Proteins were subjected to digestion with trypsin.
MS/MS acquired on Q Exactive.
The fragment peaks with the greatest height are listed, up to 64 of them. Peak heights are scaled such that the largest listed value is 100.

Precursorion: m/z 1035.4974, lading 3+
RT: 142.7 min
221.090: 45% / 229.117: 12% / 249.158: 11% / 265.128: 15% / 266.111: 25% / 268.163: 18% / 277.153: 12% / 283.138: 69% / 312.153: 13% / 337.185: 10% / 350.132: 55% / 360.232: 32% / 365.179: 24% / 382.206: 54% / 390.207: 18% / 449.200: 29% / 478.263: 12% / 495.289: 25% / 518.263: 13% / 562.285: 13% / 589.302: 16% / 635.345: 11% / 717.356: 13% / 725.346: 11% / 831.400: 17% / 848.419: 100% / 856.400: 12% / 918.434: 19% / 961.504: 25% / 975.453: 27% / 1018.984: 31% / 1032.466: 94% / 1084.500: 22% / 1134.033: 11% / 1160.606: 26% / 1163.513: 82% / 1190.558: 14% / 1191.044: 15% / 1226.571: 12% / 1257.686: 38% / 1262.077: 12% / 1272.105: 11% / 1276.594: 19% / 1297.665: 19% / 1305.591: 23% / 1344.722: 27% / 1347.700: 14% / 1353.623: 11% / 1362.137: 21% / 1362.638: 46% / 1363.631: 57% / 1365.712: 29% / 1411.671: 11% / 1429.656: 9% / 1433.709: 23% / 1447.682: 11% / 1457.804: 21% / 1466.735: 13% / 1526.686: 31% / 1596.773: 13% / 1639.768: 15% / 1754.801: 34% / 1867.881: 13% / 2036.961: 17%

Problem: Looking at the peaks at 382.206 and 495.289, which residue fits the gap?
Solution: The spacing comes out at 113.083. That corresponds to leucine or isoleucine (L/I), residue mass 113.084.

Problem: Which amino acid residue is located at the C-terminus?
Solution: R, arginine.

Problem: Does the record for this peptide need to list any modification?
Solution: No, none.

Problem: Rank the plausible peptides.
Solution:
* NPAVLSAAGFDGHIDIYSIMGGSNQAQSQR: 99%

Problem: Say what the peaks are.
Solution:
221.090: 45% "?" / 229.117: 12% "internal ID" / 249.158: 11% "internal IY-CO" / 265.128: 15% "b(3)-H2O" / 266.111: 25% "b(3)-NH3" / 268.163: 18% "internal PAV" / 277.153: 12% "internal IY" / 283.138: 69% "b(3)" / 312.153: 13% "?" / 337.185: 10% "?" / 350.132: 55% "?" / 360.232: 32% "?" / 365.179: 24% "b(4)-NH3" / 382.206: 54% "b(4)" / 390.207: 18% "y(3)" / 449.200: 29% "?" / 478.263: 12% "b(5)-NH3" / 495.289: 25% "b(5)" / 518.263: 13% "y(4)" / 562.285: 13% "?" / 589.302: 16% "y(5)" / 635.345: 11% "b(7)-H2O" / 717.356: 13% "y(6)" / 725.346: 11% "?" / 831.400: 17% "y(7)" / 848.419: 100% "?" / 856.400: 12% "?" / 918.434: 19% "y(8)" / 961.504: 25% "?" / 975.453: 27% "y(9)" / 1018.984: 31% "?" / 1032.466: 94% "y(10)" / 1084.500: 22% "?" / 1134.033: 11% "?" / 1160.606: 26% "?" / 1163.513: 82% "y(11)" / 1190.558: 14% "?" / 1191.044: 15% "y(22)++" / 1226.571: 12% "y(23)++" / 1257.686: 38% "?" / 1262.077: 12% "y(24)++" / 1272.105: 11% "?" / 1276.594: 19% "y(12)" / 1297.665: 19% "?" / 1305.591: 23% "y(25)++" / 1344.722: 27% "?" / 1347.700: 14% "?" / 1353.623: 11% "y(26)-NH3++" / 1362.137: 21% "y(26)++" / 1362.638: 46% "y(26)++ M+1" / 1363.631: 57% "y(13)" / 1365.712: 29% "?" / 1411.671: 11% "y(27)++" / 1429.656: 9% "?" / 1433.709: 23% "?" / 1447.682: 11% "b(15)-H2O" / 1457.804: 21% "?" / 1466.735: 13% "?" / 1526.686: 31% "y(14)" / 1596.773: 13% "?" / 1639.768: 15% "y(15)" / 1754.801: 34% "y(16)" / 1867.881: 13% "y(17)" / 2036.961: 17% "?"

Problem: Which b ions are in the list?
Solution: b3, b4 and b5.

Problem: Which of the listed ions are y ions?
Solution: y3, y4, y5, y6, y7, y8, y9, y10, y11, y12, y13, y14, y15, y16, y17, y22, y23, y24, y25, y26 and y27.

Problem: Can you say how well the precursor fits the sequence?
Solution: Calculated m/z: 1035.5000; error: -2.5 ppm.

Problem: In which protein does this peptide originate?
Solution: Protein transport protein Sec31A (SEC31A, A0A671WPR0), residues 315 to 344.